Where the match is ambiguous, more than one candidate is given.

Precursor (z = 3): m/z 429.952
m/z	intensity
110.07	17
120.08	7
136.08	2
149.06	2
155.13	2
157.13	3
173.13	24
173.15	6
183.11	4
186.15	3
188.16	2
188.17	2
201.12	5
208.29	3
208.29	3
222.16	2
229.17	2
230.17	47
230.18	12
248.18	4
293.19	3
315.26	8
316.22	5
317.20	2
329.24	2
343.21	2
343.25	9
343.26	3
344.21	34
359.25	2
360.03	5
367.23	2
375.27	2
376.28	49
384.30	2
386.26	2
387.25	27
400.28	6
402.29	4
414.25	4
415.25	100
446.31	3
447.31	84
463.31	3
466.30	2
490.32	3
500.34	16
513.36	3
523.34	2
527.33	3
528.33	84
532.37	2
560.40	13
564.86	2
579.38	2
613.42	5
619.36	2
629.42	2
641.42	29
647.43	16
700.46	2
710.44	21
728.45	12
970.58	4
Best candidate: (+229.16)-NALLSLAK(+229.16)
P(correct): 99%
Matched intensity: 79%
Species: Homo sapiens
Precursor neutral mass: 1286.834 Da
Residues the ladder does not order: none
Peak identities:
- 376.28: y1
- 447.31: y2
- 560.40: y3
- 647.43: y4
- 344.21: b1
- 415.25: b2
- 528.33: b3
- 641.42: b4
- 728.45: b5
- 359.25: y1-NH3
- 629.42: y4-H2O
- 710.44: b5-H2O
- 316.22: a1
- 387.25: a2
- 500.34: a3
- 613.42: a4
- 700.46: a5
- 173.13: internal LS-CO
- 183.11: internal LS-H2O
- 201.12: internal LS
- 230.17: intact tag

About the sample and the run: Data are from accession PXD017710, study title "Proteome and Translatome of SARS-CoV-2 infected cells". Taxon: Homo sapiens. Sample conditions: run type: fraction series; material: cells; fraction: 8. Protein cleavage by trypsin. Spectra from Q Exactive HF, fragmentation method HCD.